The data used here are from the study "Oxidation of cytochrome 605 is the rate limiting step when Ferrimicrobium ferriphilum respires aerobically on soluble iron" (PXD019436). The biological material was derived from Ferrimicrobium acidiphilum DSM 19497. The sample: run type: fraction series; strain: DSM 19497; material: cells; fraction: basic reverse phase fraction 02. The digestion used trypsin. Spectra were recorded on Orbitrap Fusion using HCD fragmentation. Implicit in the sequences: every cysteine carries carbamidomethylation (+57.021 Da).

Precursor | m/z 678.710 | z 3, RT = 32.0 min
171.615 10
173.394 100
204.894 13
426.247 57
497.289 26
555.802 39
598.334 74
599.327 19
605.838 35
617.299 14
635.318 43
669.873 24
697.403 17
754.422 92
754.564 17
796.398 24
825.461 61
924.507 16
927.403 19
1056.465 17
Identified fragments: 426.247: y4, 497.289: y5, 555.802: b10^2, 598.334: y6, 697.403: y7, 754.422: y8, 825.461: y9
Suggested sequence: EHVSKPVVAYVAGVTAPPGR (90%)
PTMs: none; Theoretical neutral mass: 2033.1058 Da; Share of listed intensity explained: 51%; Bond coverage: 7 of 19; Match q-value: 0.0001; Protein: Succinate--CoA ligase [ADP-forming] subunit alpha (sucD, A0A0D8FSZ0); Position in protein: 227-246; Species: Ferrimicrobium acidiphilum